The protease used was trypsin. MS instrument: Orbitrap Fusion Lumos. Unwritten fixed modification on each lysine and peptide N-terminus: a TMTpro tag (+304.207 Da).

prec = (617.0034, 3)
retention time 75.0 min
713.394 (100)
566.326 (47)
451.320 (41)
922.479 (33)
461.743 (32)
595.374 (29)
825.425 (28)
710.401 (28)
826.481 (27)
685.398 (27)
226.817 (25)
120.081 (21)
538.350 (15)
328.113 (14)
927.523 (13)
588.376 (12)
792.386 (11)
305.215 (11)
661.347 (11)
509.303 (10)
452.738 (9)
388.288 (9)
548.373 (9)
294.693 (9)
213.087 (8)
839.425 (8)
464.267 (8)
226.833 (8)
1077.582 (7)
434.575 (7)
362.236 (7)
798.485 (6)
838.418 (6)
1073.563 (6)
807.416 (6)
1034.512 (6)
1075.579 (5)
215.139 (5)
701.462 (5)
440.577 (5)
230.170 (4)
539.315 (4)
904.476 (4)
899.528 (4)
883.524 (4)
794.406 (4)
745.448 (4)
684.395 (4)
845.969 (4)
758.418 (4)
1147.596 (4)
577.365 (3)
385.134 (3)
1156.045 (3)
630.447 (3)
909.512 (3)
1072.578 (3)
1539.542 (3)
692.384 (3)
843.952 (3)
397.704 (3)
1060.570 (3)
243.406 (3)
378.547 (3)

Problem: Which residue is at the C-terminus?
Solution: Lysine, symbol K.

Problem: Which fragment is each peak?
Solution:
451.320  y1 +K
538.350  y2 +S
595.374  y3 +G
710.401  y4 +D
825.425  y5 +D
922.479  y6 +P
461.743  y6²⁺
362.236  b1 +G
509.303  b2 +F
566.326  b3 +G
713.394  b4 +F
826.481  b5 +I
927.523  b6 +T
577.365  y3-H2O
692.384  y4-H2O
807.416  y5-H2O
904.476  y6-H2O
452.738  y6-H2O²⁺
909.512  b6-H2O
685.398  a4
798.485  a5
899.528  a6
213.087  PD internal
215.139  IT internal
328.113  PDD internal
385.134  PDDG internal
120.081  imm. F
305.215  intact tag

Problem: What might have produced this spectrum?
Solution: GFGFITPDDGSK (firm)

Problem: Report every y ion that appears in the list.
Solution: y1, y2, y3, y4, y5 and y6.